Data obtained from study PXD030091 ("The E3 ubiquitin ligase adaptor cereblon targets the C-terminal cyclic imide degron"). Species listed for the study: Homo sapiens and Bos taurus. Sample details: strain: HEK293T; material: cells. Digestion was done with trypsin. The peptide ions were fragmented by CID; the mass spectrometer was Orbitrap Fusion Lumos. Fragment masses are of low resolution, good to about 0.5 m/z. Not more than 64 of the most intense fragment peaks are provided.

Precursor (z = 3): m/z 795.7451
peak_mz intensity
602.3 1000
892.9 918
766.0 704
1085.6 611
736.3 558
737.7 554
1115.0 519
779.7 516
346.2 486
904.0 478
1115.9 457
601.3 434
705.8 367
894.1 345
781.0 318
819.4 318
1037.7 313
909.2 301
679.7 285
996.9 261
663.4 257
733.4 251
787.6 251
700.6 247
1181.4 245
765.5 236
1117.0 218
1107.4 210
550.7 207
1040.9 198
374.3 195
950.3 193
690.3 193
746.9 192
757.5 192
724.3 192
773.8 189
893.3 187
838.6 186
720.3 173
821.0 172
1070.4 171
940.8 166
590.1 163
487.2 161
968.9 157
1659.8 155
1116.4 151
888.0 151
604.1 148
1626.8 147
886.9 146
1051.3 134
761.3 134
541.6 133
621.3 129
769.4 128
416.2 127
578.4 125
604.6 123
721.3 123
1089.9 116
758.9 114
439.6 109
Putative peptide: (tmt)-GSLDPESIFEMMETGK(tmt)R, probability 98%
Modifications: a TMT 6/10/11-plex tag on the N-terminus and a TMT 6/10/11-plex tag on K16 | Theoretical neutral mass: 2384.2122 Da | Protein match: Exosome complex component RRP42 (EXOSC7, Q15024) | Taxon: Homo sapiens | Measured neutral mass: 2384.213 Da | Order not fixed by the main ion series: P5-E6, F9-E10, T14-R17
Ions assigned:
mz,ion
346.2,a2
374.3,b2
487.2,b3
541.6,y7²⁺
602.3,b4
679.7,y9²⁺
690.3,y4
700.6,y16³⁺
736.3,y10²⁺
779.7,y11²⁺
819.4,y5
892.9,y13²⁺
950.3,y6 or y14²⁺